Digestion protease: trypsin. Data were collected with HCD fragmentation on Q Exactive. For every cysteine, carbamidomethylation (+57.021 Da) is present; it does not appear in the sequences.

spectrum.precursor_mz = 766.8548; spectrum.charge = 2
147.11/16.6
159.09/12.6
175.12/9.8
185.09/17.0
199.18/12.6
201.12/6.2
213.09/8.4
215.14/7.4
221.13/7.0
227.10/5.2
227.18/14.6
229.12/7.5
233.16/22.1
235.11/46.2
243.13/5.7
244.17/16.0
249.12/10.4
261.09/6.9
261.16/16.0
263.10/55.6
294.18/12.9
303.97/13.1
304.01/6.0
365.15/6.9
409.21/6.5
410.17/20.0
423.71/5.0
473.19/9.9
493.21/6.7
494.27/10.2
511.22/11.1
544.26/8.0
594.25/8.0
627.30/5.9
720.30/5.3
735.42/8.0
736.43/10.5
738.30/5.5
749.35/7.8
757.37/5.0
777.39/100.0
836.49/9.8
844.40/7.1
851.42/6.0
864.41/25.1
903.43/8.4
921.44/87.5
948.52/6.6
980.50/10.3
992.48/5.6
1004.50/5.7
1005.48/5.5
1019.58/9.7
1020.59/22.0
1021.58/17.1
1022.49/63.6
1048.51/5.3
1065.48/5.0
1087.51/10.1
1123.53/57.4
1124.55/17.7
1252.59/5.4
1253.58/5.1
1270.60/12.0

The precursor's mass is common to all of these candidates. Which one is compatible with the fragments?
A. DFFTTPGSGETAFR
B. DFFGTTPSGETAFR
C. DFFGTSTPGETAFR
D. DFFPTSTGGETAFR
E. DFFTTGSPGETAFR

E: DFFTTGSPGETAFR.

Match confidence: confident, 99%
Peak assignments:
175.12,y1
494.27,y4
777.39,y7
864.41,y8
921.44,y9
1022.49,y10
1123.53,y11
1270.60,y12
263.10,b2
410.17,b3
511.22,b4
423.71,y8-H2O(2+)
903.43,y9-H2O
1252.59,y12-H2O
1253.58,y12-NH3
493.21,b4-H2O
594.25,b5-H2O
235.11,a2
185.09,internal SP
221.13,internal FT-CO
249.12,internal FT